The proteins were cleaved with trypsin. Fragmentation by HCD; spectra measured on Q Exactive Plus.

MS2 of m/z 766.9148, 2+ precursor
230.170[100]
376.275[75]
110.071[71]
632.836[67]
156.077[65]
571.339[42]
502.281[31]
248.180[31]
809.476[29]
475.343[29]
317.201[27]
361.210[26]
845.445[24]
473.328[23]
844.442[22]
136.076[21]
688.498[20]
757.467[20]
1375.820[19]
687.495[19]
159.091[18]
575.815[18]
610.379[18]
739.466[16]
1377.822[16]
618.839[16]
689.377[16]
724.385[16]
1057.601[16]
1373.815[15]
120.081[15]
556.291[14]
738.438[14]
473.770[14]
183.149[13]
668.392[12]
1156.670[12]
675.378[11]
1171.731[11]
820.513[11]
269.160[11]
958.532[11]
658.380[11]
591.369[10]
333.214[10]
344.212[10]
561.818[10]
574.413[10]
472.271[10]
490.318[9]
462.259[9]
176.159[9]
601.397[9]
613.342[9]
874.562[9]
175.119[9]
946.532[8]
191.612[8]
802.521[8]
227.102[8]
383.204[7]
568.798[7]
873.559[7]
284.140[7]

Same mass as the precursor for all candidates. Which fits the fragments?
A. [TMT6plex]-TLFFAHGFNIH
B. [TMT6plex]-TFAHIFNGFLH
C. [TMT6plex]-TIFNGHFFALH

A: [TMT6plex]-TLFFAHGFNIH. Matched b and y ion counts: 12 for A, 6 for B and 5 for C.

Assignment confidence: 99%
Fragment ions: {"156.077": "y(1)", "269.160": "y(2)", "383.204": "y(3)", "591.369": "b(3)", "738.438": "b(4)", "809.476": "b(5)", "946.532": "b(6)", "473.770": "b(6)^2", "502.281": "b(7)^2", "575.815": "b(8)^2", "632.836": "b(9)^2", "689.377": "b(10)^2", "110.071": "imm. H", "120.081": "imm. F", "230.170": "intact tag"}